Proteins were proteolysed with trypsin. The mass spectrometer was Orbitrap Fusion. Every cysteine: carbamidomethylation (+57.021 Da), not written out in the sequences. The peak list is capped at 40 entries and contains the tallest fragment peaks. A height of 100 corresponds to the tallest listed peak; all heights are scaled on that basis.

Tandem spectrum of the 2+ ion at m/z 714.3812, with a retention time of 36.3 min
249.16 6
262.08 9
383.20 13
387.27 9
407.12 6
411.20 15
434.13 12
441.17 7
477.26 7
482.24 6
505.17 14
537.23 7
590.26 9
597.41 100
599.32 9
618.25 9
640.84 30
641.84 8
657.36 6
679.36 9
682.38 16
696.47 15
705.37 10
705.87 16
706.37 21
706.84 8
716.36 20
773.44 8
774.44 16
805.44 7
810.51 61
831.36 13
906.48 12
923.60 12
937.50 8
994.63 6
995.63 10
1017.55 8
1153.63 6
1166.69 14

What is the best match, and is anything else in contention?
NM[Oxidation]GDAINVPIIVR (confidence 0.99)

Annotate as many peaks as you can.
387.27 → y3
597.41 → y5
696.47 → y6
810.51 → y7
923.60 → y8
994.63 → y9
1166.69 → y11
657.36 → y12(2+)
262.08 → b2
434.13 → b4
505.17 → b5
618.25 → b6
831.36 → b8
441.17 → b5-CH4SO
590.26 → a6
682.38 → prec-CH4SO(2+)
705.87 → prec-NH3(2+)
706.37 → prec-NH3(2+) M+1

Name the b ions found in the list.
b2, b4, b5, b6 and b8.